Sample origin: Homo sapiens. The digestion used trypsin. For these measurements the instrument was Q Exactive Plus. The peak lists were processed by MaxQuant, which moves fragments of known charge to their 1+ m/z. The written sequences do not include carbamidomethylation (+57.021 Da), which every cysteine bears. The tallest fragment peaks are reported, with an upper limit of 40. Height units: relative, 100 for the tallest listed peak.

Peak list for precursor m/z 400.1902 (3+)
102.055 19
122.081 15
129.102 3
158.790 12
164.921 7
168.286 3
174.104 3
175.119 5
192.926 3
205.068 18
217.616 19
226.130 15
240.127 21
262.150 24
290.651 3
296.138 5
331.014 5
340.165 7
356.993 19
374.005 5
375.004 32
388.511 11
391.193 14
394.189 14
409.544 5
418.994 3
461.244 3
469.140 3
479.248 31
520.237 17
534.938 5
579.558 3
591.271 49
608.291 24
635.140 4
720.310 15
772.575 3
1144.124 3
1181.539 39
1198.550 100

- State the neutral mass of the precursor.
  Take the m/z, subtract 1.00728, multiply what remains by 3, and you get 1197.549 Da.

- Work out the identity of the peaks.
  102.055 is imm E | 175.119 is y1 | 240.127 is b4++ | 262.150 is y2 | 296.138 is y5++ | 340.165 is b6++ | 391.193 is y3 | 394.189 is parent-H2O+++ | 461.244 is b4-H2O | 479.248 is b4 | 520.237 is y4 | 591.271 is y5 | 608.291 is b5 | 720.310 is y6 | 1198.550 is parent

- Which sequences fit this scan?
  QRGHEAEESR - near certain, 99%

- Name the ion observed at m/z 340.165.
  You are looking at b6++ at m/z 340.165, which corresponds to the first 6 residues (QRGHEA), charge 2+.

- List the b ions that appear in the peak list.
  b4, b5 and b6.

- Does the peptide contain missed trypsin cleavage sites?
  1: after R2.